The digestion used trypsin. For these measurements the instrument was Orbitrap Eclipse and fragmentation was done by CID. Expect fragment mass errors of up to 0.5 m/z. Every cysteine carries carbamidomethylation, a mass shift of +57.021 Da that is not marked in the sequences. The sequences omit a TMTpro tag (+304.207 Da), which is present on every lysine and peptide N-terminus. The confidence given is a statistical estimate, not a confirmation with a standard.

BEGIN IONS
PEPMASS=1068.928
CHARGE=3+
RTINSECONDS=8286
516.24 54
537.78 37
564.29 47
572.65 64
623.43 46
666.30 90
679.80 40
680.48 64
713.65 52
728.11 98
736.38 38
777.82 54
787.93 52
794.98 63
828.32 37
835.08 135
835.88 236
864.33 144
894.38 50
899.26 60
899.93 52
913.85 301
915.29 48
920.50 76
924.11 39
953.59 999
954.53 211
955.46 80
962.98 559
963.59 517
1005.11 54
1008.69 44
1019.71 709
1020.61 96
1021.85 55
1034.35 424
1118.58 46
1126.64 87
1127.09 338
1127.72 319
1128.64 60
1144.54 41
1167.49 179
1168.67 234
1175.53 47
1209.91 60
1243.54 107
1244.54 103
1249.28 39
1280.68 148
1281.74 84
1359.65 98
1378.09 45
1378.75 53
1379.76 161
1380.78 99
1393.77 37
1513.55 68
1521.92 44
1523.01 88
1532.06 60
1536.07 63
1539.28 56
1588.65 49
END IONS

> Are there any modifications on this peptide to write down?
No, none to report.

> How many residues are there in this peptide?
The peptide has 23 residues.

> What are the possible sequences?
#1 FVDHIDLVDPVDGVVLVDPEYLK - very high

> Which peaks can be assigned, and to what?
516.24  b6^2
564.29  y2
666.30  b3
679.80  b9^2
777.82  b11^2
835.88  b12^2
864.33  b13^2
913.85  b14^2
924.11  y14^2
953.59  y5
954.53  y5 isotope
962.98  b15^2
1019.71  b16^2
1127.09  b18^2
1144.54  b7
1167.49  y7
1243.54  b8
1244.54  b8 isotope
1280.68  y8
1281.74  y8 isotope
1379.76  y9
1380.78  y9 isotope